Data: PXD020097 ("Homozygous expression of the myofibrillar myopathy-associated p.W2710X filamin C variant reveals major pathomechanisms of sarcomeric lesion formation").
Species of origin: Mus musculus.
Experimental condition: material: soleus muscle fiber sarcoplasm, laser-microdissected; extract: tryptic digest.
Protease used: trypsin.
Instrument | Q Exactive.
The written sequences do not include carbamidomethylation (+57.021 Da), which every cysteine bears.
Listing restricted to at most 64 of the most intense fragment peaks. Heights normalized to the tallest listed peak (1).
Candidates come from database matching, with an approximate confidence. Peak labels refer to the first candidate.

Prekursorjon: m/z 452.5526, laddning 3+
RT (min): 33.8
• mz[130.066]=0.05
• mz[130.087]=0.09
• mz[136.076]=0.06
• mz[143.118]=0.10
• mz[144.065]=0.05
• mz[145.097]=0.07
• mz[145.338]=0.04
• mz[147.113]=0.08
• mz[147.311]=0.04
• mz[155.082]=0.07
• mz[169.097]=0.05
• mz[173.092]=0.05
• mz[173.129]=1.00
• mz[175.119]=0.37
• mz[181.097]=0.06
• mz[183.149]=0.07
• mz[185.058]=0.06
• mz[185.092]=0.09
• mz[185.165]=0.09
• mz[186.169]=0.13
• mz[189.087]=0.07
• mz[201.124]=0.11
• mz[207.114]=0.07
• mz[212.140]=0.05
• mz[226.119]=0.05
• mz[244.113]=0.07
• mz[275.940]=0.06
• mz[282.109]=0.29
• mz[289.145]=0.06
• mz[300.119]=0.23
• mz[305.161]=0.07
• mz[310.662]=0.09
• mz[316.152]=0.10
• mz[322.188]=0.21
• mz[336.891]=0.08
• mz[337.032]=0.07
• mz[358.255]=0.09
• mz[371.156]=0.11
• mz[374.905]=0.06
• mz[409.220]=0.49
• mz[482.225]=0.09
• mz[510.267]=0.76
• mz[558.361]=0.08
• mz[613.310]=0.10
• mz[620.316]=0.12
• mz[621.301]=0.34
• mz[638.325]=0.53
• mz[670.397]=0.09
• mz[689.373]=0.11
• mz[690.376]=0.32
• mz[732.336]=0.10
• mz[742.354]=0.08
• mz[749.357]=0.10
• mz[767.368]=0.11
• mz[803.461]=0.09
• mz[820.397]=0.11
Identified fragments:
* 173.129 = a2
* 510.267 = y4
* 638.325 = y5
* 409.220 = y3
* 175.119 = y1
* 621.301 = y5-NH3
* 322.188 = y2
* 620.316 = y5-H2O
* 767.368 = y6
* 201.124 = b2
* 820.397 = y7-H2O
* 749.357 = y6-H2O
* 316.152 = b3
* 310.662 = y5-H2O^2
* 145.097 = TA-CO internal
* 155.082 = TA-H2O internal
* 189.087 = TS internal
* 305.161 = y2-NH3
* 173.092 = TA internal
Candidates:
1. TVDTTAEQTSFR - almost certain, 99%
PTMs: none | Precursor mass error: -0.4 ppm | Bonds covered: 8 of 11 | Protein match: Titin (Ttn, A2ASS6) | Position in protein: 14833-14844 | Organism: Mus musculus | Neutral mass: 1354.636 Da | Order not shown by the fragments: T1-V2, T4-A6